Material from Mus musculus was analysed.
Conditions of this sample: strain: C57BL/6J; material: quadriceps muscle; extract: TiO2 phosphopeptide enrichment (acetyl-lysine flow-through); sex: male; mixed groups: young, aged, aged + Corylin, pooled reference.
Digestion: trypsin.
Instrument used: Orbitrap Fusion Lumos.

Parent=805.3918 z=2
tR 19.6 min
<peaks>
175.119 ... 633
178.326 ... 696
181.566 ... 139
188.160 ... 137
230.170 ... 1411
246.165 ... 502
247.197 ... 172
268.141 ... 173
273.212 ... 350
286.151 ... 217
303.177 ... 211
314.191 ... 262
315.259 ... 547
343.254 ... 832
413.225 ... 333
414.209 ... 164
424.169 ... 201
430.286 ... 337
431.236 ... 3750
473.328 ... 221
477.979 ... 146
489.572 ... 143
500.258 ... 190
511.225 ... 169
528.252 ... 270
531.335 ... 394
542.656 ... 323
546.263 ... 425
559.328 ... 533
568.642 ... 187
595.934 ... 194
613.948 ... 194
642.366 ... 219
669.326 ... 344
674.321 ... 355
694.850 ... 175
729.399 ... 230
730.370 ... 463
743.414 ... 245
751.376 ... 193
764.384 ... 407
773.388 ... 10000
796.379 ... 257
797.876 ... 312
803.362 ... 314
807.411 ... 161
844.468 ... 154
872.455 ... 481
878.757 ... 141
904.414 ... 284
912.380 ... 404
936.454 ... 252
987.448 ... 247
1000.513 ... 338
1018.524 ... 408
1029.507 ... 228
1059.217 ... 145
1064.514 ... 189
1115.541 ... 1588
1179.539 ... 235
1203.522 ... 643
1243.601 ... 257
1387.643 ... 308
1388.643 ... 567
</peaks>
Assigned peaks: 175.119 is y(1) +R; 303.177 is y(2) +Q; 431.236 is y(3) +Q; 546.263 is y(4) +D; 674.321 is y(5) +Q; 803.362 is y(6) +E; 904.414 is y(7) +T; 343.254 is b(1) +[+229.1629]-L; 430.286 is b(2) +S; 559.328 is b(3) +E; 807.411 is b(5) +M[+15.9949]T; 936.454 is b(6) +E; 1064.514 is b(7) +Q; 1179.539 is b(8) +D; 286.151 is y(2)-NH3; 413.225 is y(3)-H2O; 414.209 is y(3)-NH3; 528.252 is y(4)-H2O; 987.448 is y(8)-CH4SO; 1203.522 is y(10)-CH4SO; 642.366 is b(4)-CH4SO; 743.414 is b(5)-CH4SO; 872.455 is b(6)-CH4SO; 1000.513 is b(7)-CH4SO; 1115.541 is b(8)-CH4SO; 1243.601 is b(9)-CH4SO; 315.259 is a(1); 531.335 is a(3); 773.388 is prec-CH4SO++; 796.379 is prec-H2O++; 230.170 is tag ion
Match: [+229.1629]-LSEM[+15.9949]TEQDQQR [almost certain]
PTMs: a TMT 6/10/11-plex tag on the N-terminus and oxidation on M4 | Theoretical neutral mass: 1608.7616 Da | Precursor error: +4.6 ppm | Share of listed intensity explained: 75% | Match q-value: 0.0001 | Protein: Creatine kinase S-type, mitochondrial (Ckmt2, Q6P8J7) | Residues the ladder does not order: none